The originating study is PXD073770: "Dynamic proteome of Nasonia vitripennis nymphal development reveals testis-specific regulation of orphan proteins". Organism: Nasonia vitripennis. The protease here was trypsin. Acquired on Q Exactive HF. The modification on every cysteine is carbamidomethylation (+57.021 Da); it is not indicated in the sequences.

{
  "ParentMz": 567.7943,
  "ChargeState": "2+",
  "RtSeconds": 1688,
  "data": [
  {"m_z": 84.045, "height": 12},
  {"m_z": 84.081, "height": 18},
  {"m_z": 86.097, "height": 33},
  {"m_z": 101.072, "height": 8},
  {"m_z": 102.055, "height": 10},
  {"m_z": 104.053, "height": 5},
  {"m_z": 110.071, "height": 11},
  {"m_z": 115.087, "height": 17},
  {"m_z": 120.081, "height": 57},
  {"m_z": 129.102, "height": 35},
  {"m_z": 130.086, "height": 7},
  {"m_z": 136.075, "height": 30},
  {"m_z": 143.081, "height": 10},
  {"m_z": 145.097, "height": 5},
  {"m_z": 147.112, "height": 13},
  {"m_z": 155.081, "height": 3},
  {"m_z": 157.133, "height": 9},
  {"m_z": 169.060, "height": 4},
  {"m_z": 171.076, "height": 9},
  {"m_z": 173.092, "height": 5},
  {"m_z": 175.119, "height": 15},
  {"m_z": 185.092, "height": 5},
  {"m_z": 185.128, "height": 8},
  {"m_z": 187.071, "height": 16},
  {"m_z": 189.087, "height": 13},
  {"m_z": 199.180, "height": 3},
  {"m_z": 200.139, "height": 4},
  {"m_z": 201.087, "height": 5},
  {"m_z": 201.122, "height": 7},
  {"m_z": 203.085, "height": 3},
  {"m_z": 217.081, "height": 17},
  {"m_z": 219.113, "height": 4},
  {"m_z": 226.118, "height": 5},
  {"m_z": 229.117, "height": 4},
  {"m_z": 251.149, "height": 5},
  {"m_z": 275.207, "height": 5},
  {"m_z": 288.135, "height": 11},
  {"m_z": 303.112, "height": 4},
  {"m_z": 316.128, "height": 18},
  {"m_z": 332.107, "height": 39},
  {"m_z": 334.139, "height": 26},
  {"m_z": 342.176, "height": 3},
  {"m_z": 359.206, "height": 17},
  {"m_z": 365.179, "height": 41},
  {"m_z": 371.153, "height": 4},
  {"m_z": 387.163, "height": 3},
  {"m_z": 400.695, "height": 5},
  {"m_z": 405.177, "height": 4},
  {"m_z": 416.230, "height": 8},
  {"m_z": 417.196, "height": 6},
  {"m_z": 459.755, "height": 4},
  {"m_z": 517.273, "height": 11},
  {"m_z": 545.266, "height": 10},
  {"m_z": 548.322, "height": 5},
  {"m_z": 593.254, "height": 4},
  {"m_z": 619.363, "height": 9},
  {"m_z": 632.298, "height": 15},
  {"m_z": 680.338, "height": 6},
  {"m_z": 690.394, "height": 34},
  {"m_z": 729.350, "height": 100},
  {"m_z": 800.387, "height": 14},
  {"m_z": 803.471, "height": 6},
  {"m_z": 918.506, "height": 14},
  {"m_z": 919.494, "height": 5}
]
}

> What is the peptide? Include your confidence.
  TDDIAACLKK - 99%

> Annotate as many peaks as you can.
332.107 [b3], 129.102 [y1-H2O], 690.394 [y6], 86.097 [imm(L/I)], 84.081 [imm(K-NH3)], 217.081 [b2], 918.506 [y8], 147.112 [y1], 189.087 [a2], 517.273 [y9++], 619.363 [y5], 130.086 [y1-NH3], 803.471 [y7], 548.322 [y4], 275.207 [y2], 459.755 [y8++], 303.112 [int. AAC]
Probable co-eluting peptide: EGFAPSGEPSR [z=2] - 175.119 [y1], 187.071 [b2], 334.139 [b3], 405.177 [b4], 545.266 [y5], 632.298 [y6], 729.350 [y7], 800.387 [y8]